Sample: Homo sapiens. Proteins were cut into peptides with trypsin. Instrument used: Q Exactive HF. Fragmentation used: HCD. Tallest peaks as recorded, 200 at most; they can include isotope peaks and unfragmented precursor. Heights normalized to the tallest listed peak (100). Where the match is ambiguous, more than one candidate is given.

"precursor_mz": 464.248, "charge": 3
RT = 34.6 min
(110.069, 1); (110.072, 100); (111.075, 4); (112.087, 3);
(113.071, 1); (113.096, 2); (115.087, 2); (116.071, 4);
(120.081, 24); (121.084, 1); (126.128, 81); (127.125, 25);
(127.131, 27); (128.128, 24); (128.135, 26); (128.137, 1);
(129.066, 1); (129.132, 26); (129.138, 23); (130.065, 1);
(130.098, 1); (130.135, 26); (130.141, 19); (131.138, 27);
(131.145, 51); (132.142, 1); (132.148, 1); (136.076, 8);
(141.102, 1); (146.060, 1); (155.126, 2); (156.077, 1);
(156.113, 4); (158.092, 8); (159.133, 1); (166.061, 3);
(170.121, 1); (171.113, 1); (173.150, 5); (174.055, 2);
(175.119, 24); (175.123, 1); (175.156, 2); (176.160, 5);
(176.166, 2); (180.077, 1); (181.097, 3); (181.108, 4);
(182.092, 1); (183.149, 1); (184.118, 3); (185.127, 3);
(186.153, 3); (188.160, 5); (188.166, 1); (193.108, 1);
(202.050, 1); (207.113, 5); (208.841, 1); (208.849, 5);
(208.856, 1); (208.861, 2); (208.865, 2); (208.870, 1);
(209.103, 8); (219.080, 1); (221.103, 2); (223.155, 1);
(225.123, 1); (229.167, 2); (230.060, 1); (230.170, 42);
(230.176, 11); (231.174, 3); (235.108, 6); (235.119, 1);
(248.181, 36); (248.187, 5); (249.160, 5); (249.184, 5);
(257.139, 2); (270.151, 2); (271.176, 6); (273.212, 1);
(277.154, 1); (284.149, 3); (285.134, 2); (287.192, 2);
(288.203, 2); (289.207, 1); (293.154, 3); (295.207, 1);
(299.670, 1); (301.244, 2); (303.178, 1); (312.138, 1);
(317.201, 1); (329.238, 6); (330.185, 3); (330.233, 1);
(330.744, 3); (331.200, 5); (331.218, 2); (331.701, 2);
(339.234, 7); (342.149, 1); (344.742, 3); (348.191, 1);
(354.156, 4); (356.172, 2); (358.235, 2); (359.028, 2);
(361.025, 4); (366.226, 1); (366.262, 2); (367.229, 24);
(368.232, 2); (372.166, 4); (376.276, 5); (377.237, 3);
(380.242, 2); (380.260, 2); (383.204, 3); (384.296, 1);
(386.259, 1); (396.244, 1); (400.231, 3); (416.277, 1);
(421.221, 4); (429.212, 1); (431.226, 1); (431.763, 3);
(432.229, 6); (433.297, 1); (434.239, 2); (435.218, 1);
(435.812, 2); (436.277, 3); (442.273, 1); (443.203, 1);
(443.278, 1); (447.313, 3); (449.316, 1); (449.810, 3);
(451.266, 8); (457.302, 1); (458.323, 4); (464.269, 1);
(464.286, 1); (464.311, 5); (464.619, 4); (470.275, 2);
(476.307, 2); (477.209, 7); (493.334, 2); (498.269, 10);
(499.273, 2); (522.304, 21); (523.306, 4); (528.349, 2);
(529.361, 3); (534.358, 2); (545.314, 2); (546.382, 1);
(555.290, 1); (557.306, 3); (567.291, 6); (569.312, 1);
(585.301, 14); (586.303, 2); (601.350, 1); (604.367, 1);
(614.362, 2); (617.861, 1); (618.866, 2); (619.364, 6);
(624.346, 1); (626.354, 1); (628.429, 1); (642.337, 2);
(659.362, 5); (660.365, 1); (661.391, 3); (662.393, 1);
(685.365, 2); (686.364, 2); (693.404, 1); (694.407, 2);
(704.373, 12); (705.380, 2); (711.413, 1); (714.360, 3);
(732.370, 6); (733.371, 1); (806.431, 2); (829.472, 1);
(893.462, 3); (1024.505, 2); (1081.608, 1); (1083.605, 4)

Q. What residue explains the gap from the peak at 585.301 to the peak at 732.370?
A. Gap 147.069: phenylalanine (F), residue mass 147.068.

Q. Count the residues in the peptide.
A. Residue count: 9.

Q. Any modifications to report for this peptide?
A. Yes, the peptide has a TMT 6/10/11-plex tag on the N-terminus.

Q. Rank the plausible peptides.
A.
1) [+229.1629]-HMSFHAYIR (confident)

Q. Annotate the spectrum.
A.
| m/z | ion |
|---|---|
| 175.119 | y(1) |
| 288.203 | y(2) |
| 451.266 | y(3) |
| 522.304 | y(4) |
| 659.362 | y(5) |
| 330.185 | y(5)²⁺ |
| 806.431 | y(6) |
| 893.462 | y(7) |
| 1024.505 | y(8) |
| 367.229 | b(1) |
| 184.118 | b(1)²⁺ |
| 498.269 | b(2) |
| 585.301 | b(3) |
| 293.154 | b(3)²⁺ |
| 732.370 | b(4) |
| 435.218 | b(5)²⁺ |
| 158.092 | y(1)-NH3 |
| 271.176 | y(2)-NH3 |
| 434.239 | y(3)-NH3 |
| 642.337 | y(5)-NH3 |
| 567.291 | b(3)-H2O |
| 284.149 | b(3)-H2O²⁺ |
| 714.360 | b(4)-H2O |
| 339.234 | a(1) |
| 470.275 | a(2) |
| 557.306 | a(3) |
| 704.373 | a(4) |
| 181.108 | HA-CO internal |
| 207.113 | SF-CO internal |
| 209.103 | HA internal |
| 219.080 | MS internal |
| 235.108 | SF internal |
| 249.160 | YI-CO internal |
| 257.139 | FH-CO internal |
| 277.154 | YI internal |
| 285.134 | FH internal |
| 348.191 | AYI internal |
| 354.156 | SFH-H2O internal |
| 356.172 | FHA internal |
| 372.166 | SFH internal |
| 443.203 | SFHA internal |
| 110.072 | Imm-H |
| 112.087 | Imm-R-NH3 |
| 120.081 | Imm-F |
| 136.076 | Imm-Y |
| 230.170 | whole tag |
| 126.128 | reporter |
| 127.125 | reporter |
| 127.131 | reporter |
| 128.128 | reporter |
| 128.135 | reporter |
| 128.137 | reporter |
| 129.132 | reporter |
| 129.138 | reporter |
| 130.135 | reporter |
| 130.141 | reporter |
| 131.138 | reporter |
| 131.145 | reporter |
| 111.075 | Imm-H M+1 |
| 121.084 | Imm-F M+1 |
| 132.142 | reporter M+1 |
| 132.148 | reporter M+1 |
| 231.174 | whole tag M+1 |
| 368.232 | b(1) M+1 |
| 499.273 | b(2) M+1 |
| 523.306 | y(4) M+1 |
| 586.303 | b(3) M+1 |
| 660.365 | y(5) M+1 |
| 705.380 | a(4) M+1 |
| 733.371 | b(4) M+1 |
Another precursor seems to contribute: [+229.1629]-SDLHPTLPAGR, 3+, precursor 464.93. Ions: y(3) 303.178, y(4) 400.231, b(2) 432.229, b(3) 545.314, y(6) 614.362, y(7) 711.413